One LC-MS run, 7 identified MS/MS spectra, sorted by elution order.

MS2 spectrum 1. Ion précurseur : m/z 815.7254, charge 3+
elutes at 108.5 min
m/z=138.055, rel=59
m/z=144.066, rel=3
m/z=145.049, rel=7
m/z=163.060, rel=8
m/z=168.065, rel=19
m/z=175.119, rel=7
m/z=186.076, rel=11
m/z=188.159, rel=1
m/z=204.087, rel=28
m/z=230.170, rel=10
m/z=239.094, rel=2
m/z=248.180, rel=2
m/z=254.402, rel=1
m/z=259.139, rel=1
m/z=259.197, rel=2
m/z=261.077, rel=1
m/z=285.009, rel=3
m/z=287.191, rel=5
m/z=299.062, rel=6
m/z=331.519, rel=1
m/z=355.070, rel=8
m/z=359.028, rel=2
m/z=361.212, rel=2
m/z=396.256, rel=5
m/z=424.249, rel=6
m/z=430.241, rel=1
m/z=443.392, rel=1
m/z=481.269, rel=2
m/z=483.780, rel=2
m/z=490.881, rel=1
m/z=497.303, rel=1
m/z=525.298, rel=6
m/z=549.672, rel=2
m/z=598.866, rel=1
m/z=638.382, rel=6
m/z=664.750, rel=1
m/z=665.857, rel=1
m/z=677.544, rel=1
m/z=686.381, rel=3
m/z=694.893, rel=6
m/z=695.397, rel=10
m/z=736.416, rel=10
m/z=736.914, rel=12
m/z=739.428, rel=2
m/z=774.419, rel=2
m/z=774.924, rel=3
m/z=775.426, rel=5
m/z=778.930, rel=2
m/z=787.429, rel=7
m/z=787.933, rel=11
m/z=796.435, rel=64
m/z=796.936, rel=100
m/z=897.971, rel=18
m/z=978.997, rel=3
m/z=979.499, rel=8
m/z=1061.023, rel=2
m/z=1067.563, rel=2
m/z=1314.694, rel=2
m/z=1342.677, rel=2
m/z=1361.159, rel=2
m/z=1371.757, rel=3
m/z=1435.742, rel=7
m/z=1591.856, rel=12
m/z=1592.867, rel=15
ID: [TMT6plex]-GHTLTLN[Glycan:HexNAc2Hex4]FTR at M+2
Confidence in the match: 90%
Alternative assignments: none close
Matched intensity: 76%; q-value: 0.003; Species: Homo sapiens
Fragment assignments: 138.06 = oxonium HexNAc fragment; 144.07 = oxonium HexNAc fragment; 168.07 = oxonium HexNAc-2H2O; 175.12 = y1; 186.08 = oxonium HexNAc-H2O; 204.09 = oxonium HexNAc; 230.17 = whole tag; 259.14 = y2-NH3; 259.20 = a1; 287.19 = b1; 361.21 = b5-H2O++; 396.26 = a2; 424.25 = b2; 483.78 = b7++; 497.30 = a3; 525.30 = b3; 638.38 = b4; 694.89 = Y0++; 695.40 = Y0++ isotope; 739.43 = b5; 796.44 = Y1++; 796.94 = Y1++ isotope; 897.97 = Y2++; 979.00 = Y3++; 979.50 = Y3++ isotope; 1591.86 = Y1; 1592.87 = Y1 isotope

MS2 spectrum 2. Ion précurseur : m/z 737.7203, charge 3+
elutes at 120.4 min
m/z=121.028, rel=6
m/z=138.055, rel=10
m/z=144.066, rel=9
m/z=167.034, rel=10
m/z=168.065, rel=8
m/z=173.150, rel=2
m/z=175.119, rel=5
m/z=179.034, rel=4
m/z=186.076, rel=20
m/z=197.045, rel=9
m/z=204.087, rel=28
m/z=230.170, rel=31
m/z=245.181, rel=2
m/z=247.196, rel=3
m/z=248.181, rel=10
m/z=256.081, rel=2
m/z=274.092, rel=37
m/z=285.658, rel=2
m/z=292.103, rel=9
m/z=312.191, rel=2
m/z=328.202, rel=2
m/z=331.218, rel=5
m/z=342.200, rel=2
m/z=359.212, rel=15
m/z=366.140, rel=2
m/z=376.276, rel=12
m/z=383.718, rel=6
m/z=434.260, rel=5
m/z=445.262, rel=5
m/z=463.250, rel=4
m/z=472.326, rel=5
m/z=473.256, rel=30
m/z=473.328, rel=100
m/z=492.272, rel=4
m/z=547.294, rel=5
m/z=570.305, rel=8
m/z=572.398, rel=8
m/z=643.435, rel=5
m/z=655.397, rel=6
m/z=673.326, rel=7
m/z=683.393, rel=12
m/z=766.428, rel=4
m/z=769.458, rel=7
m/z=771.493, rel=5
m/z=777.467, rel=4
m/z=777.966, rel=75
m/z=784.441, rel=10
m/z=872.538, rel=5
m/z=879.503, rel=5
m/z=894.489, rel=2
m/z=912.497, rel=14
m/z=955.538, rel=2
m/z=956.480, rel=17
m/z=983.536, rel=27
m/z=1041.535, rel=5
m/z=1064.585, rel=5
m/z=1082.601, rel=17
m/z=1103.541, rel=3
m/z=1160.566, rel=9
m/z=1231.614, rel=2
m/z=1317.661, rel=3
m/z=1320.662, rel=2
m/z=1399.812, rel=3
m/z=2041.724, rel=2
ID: [TMT6plex]-ENPLT[Glycan:O-HexNAc1Hex1NeuAc1]QAVPK[TMT6plex]
Confidence in the match: 90%
Alternative assignments: none close
Matched intensity: 78%; Species: Homo sapiens
Fragment assignments: 138.06 = oxonium HexNAc fragment; 144.07 = oxonium HexNAc fragment; 168.07 = oxonium HexNAc-2H2O; 186.08 = oxonium HexNAc-H2O; 204.09 = oxonium HexNAc; 230.17 = whole tag; 274.09 = oxonium NeuAc-H2O; 292.10 = oxonium NeuAc; 312.19 = PLT internal; 331.22 = a1; 359.21 = b1; 366.14 = oxonium HexHexNAc; 376.28 = y1; 445.26 = a2; 473.26 = b2; 473.33 = y2; 570.31 = b3; 572.40 = y3; 643.44 = y4; 655.40 = a4; 683.39 = b4; 766.43 = b5-H2O; 771.49 = y5; 777.97 = Y0++; 784.44 = b5; 872.54 = y6; 879.50 = Y1++; 894.49 = b6-H2O; 912.50 = b6; 955.54 = a7; 983.54 = b7; 1064.59 = b8-H2O; 1082.60 = b8

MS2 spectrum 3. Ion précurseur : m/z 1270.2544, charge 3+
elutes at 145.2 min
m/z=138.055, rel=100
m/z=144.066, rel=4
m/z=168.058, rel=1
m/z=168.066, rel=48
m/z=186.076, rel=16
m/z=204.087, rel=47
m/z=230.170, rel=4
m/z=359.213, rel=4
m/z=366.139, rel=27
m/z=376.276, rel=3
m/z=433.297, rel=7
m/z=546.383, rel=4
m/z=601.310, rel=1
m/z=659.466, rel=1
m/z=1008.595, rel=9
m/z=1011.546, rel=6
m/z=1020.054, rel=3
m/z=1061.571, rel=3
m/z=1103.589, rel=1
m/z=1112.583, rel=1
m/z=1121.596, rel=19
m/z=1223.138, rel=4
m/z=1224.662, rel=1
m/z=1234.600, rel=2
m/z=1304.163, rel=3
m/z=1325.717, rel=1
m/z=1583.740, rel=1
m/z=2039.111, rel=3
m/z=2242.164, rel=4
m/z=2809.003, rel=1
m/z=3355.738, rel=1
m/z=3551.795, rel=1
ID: [TMT6plex]-EAGNITTDGYEILGK[TMT6plex] with an N-glycan of about 1769 Da, composition not settled, taking the precursor as the M+1 isotope peak
Confidence in the match: 90%
Alternative assignments: none close
Fragment assignments: 138.06 = oxonium HexNAc fragment; 144.07 = oxonium HexNAc fragment; 168.07 = oxonium HexNAc-2H2O; 186.08 = oxonium HexNAc-H2O; 204.09 = oxonium HexNAc; 230.17 = whole tag; 359.21 = b1; 366.14 = oxonium HexHexNAc; 376.28 = y1; 433.30 = y2; 546.38 = y3; 601.31 = b4; 659.47 = y4; 1008.60 = y7; 1020.05 = Y0++; 1121.60 = Y1++; 1223.14 = Y2++; 1224.66 = y9; 1304.16 = Y3++; 1325.72 = y10; 2039.11 = Y0

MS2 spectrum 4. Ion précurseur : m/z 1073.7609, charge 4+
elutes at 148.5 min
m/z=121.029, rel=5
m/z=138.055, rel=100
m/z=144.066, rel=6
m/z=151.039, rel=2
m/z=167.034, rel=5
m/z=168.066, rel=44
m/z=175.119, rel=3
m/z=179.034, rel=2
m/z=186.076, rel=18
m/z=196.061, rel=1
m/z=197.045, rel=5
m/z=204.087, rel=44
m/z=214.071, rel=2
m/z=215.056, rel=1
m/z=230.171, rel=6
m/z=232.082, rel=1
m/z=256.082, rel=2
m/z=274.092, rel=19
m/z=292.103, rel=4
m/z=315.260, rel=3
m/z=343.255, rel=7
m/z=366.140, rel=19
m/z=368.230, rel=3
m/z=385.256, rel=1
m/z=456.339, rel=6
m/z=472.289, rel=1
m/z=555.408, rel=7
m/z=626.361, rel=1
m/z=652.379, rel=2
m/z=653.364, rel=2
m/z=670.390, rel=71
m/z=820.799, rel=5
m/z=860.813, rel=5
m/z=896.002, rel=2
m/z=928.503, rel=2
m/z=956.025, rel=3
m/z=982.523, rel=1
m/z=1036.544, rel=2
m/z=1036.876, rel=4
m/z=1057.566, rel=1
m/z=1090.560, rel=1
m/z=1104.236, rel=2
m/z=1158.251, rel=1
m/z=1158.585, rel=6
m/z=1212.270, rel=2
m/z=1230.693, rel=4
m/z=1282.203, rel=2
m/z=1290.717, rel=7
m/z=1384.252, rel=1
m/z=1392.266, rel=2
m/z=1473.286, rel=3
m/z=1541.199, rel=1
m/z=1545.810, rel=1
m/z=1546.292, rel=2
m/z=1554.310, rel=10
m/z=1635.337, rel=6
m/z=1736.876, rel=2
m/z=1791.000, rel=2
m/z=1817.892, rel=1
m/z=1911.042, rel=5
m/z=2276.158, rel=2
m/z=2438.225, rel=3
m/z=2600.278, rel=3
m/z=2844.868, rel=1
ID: [TMT6plex]-IIVPLNNREN[Glycan:HexNAc4Hex5NeuAc1]ISDPTSPLR at M+1
Confidence in the match: 90%
Alternative assignments: none close
Matched intensity: 83%; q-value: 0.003; Species: Homo sapiens
Fragment assignments: 138.06 = oxonium HexNAc fragment; 144.07 = oxonium HexNAc fragment; 168.07 = oxonium HexNAc-2H2O; 175.12 = y1; 186.08 = oxonium HexNAc-H2O; 204.09 = oxonium HexNAc; 230.17 = whole tag; 274.09 = oxonium NeuAc-H2O; 292.10 = oxonium NeuAc; 315.26 = a1; 343.26 = b1; 366.14 = oxonium HexHexNAc; 368.23 = y3-NH3; 385.26 = y3; 456.34 = b2; 472.29 = y4; 555.41 = b3; 652.38 = y6-H2O; 653.36 = y6-NH3; 670.39 = y6; 860.81 = Y1+++; 928.50 = Y2+++; 982.52 = Y3+++; 1036.54 = Y4+++; 1036.88 = Y4+++ isotope; 1090.56 = Y5+++; 1290.72 = Y1++; 1392.27 = Y2++; 1473.29 = Y3++; 1554.31 = Y4++; 1635.34 = Y5++

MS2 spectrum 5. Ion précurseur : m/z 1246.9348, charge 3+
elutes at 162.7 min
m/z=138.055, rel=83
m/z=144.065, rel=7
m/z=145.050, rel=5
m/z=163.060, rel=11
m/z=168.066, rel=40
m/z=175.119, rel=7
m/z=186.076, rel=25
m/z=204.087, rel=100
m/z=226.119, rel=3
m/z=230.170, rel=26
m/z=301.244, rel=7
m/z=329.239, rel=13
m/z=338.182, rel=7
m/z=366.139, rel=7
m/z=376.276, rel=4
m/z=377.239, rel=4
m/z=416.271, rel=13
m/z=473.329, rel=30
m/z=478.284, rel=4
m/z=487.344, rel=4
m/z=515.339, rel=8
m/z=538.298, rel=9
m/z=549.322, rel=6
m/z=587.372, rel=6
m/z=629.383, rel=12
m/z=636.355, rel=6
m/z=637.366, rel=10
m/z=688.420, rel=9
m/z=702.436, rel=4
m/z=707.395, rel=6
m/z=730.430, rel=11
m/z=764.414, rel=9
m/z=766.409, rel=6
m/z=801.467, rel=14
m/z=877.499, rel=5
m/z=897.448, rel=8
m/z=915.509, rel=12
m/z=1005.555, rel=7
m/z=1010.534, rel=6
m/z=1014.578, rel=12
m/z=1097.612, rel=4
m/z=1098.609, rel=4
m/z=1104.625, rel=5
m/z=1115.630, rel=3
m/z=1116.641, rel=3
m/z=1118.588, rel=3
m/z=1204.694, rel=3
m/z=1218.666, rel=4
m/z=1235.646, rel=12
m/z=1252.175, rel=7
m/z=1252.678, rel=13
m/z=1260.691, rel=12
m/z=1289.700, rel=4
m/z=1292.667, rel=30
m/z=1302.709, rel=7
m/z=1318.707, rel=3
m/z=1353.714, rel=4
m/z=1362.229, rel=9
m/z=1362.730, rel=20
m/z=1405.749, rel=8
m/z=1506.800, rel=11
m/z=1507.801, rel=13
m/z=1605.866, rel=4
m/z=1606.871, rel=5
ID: [TMT6plex]-VSVNTAN[Glycan:HexNAc2Hex5]VTLGPQLMEVTVYR at M+2
Confidence in the match: 90%
Alternative assignments: none close
Matched intensity: 78%; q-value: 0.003; Species: Homo sapiens
Fragment assignments: 138.06 = oxonium HexNAc fragment; 144.07 = oxonium HexNAc fragment; 168.07 = oxonium HexNAc-2H2O; 175.12 = y1; 186.08 = oxonium HexNAc-H2O; 204.09 = oxonium HexNAc; 226.12 = PQ internal; 230.17 = whole tag; 301.24 = a1; 329.24 = b1; 338.18 = y2; 366.14 = oxonium HexHexNAc; 416.27 = b2; 487.34 = a3; 515.34 = b3; 538.30 = y4; 629.38 = b4; 637.37 = y5; 702.44 = a5; 730.43 = b5; 766.41 = y6; 801.47 = b6; 897.45 = y7; 915.51 = b7; 1010.53 = y8; 1014.58 = b8; 1097.61 = b9-H2O; 1098.61 = b9-NH3; 1115.63 = b9; 1116.64 = b9 isotope; 1235.65 = y10; 1260.69 = Y0++; 1292.67 = y11; 1362.23 = Y1++; 1362.73 = Y1++ isotope; 1405.75 = y12; 1506.80 = y13; 1507.80 = y13 isotope; 1605.87 = y14; 1606.87 = y14 isotope

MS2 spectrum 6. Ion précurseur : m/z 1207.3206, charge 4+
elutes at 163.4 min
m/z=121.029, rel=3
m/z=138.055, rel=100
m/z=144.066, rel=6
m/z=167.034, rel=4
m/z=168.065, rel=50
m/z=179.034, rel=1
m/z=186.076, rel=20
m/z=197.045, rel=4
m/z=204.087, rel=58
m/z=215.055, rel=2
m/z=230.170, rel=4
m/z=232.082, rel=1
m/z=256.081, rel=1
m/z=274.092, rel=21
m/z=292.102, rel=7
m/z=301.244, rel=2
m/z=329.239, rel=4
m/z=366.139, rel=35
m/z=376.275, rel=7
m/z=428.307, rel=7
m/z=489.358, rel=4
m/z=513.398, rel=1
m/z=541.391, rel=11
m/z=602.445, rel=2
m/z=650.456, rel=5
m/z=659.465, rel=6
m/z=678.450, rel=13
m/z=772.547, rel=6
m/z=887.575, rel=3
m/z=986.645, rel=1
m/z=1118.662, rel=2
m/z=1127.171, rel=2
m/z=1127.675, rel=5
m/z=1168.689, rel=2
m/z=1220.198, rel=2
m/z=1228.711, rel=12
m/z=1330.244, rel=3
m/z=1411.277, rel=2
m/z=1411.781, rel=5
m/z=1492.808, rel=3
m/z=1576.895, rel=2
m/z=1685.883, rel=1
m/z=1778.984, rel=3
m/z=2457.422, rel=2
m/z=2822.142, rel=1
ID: [TMT6plex]-VVLHPNYSQVDIGLIK[TMT6plex] with an N-glycan of about 2571 Da, composition not settled, taking the precursor as the M+2 isotope peak
Confidence in the match: 90%
Alternative assignments: none close
Fragment assignments: 138.06 = oxonium HexNAc fragment; 144.07 = oxonium HexNAc fragment; 168.07 = oxonium HexNAc-2H2O; 186.08 = oxonium HexNAc-H2O; 204.09 = oxonium HexNAc; 230.17 = whole tag; 274.09 = oxonium NeuAc-H2O; 292.10 = oxonium NeuAc; 301.24 = a1; 329.24 = b1; 366.14 = oxonium HexHexNAc; 376.28 = y1; 428.31 = b2; 489.36 = y2; 513.40 = a3; 541.39 = b3; 602.45 = y3; 650.46 = a4; 659.47 = y4; 678.45 = b4; 772.55 = y5; 887.58 = y6; 986.65 = y7; 1127.17 = Y0++; 1127.68 = Y0++ isotope; 1228.71 = Y1++; 1330.24 = Y2++; 1411.28 = Y3++; 1411.78 = Y3++ isotope

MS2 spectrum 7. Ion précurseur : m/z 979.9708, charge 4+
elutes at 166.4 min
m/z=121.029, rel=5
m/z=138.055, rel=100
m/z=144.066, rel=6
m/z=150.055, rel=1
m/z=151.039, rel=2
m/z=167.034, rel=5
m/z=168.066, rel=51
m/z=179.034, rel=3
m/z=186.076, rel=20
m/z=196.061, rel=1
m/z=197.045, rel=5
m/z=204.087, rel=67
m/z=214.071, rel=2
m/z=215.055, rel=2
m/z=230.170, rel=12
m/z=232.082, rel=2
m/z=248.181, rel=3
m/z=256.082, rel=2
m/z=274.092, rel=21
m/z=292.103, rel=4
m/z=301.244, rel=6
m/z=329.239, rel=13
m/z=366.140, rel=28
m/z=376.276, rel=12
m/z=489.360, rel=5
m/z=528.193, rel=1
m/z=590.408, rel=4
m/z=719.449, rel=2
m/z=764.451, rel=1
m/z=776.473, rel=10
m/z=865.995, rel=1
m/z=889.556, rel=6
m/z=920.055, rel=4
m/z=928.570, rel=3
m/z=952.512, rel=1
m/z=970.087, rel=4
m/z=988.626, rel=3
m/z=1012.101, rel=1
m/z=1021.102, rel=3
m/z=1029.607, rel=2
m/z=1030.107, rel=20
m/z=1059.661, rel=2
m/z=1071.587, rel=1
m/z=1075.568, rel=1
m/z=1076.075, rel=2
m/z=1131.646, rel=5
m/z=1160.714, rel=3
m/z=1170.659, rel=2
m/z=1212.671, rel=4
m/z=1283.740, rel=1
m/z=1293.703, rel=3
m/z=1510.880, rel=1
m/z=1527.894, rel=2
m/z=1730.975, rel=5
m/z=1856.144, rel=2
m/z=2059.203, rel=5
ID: [TMT6plex]-VPGNVTAVLGETLK[TMT6plex] plus an N-glycan near 2061 Da; its composition is open
Confidence in the match: 90%
Alternative assignments: none close
Fragment assignments: 138.06 = oxonium HexNAc fragment; 144.07 = oxonium HexNAc fragment; 168.07 = oxonium HexNAc-2H2O; 186.08 = oxonium HexNAc-H2O; 204.09 = oxonium HexNAc; 230.17 = whole tag; 301.24 = a1; 329.24 = b1; 366.14 = oxonium HexHexNAc; 376.28 = y1; 489.36 = y2; 528.19 = oxonium Hex2HexNAc; 590.41 = y3; 719.45 = y4; 764.45 = y13++; 776.47 = y5; 889.56 = y6; 928.57 = Y0++; 988.63 = y7; 1030.11 = Y1++; 1059.66 = y8; 1131.65 = Y2++; 1160.71 = y9; 1212.67 = Y3++; 1293.70 = Y4++; 1510.88 = y13-NH3; 1527.89 = y13; 2059.20 = Y1

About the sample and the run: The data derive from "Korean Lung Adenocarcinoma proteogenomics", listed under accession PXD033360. Species: Homo sapiens. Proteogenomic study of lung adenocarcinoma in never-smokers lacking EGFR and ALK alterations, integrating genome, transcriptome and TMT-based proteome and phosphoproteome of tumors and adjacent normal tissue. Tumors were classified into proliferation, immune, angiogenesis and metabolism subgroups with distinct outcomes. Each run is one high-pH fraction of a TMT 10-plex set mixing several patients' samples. Sample details: material: lung tissue; clinical group: never-smoker lung adenocarcinoma without EGFR or ALK alteration; extract: tryptic peptides, high-pH reversed-phase fraction, global proteome; fraction: 2. For digestion, trypsin was used. Fragmentation: HCD; instrument: Q Exactive.